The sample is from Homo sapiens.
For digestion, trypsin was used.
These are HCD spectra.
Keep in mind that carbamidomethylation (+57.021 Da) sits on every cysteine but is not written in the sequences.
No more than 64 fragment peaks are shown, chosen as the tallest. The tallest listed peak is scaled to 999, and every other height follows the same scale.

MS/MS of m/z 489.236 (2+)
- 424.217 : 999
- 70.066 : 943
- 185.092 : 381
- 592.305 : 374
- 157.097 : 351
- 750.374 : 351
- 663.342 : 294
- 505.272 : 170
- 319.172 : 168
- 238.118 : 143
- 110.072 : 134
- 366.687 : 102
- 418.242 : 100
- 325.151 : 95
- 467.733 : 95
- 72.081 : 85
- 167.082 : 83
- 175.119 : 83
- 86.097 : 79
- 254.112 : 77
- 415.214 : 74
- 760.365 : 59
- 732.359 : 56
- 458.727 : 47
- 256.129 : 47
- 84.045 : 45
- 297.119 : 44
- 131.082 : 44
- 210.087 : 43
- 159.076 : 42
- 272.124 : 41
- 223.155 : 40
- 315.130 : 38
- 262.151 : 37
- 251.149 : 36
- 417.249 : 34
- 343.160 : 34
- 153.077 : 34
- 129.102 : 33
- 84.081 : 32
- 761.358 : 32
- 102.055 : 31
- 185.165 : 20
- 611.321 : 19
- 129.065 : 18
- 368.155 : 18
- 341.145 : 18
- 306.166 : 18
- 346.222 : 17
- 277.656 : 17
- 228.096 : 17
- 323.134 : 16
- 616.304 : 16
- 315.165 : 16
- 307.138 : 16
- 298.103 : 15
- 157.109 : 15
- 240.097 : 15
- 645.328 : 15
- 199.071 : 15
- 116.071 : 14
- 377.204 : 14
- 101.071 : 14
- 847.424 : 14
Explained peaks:
y1 175.119
y2 262.151
y3 319.172
y4 418.242
y5 505.272
y6 592.305
y7 663.342
y8 750.374
y9 847.424
y9²⁺ 424.217
b2 228.096
b3 315.130
y1-H2O 157.109
y7-H2O 645.328
y8-H2O 732.359
y8-H2O²⁺ 366.687
y9-H2O²⁺ 415.214
b2-H2O 210.087
b3-H2O 297.119
b4-H2O 368.155
internal-VG-CO 129.102
internal-SA-CO 131.082
internal-VG 157.097
internal-SA 159.076
internal-PS-H2O 167.082
internal-PS 185.092
internal-PSA-H2O 238.118
internal-PSA 256.129
internal-PSAS 343.160
Imm-P 70.066
Imm-V 72.081
Top hit: [Carbamyl]-SPSASSVGSR
Probability correct: 0.99
Molecular formula: C37H64N14O17 | Matched intensity: 81% | Bonds covered: 9 of 9 | Protein match: Transcription intermediary factor 1-alpha (TRIM24, O15164) | Location: 685-694 | Organism: Homo sapiens | Precursor neutral mass: 976.457 Da | Stretches of unproven order: none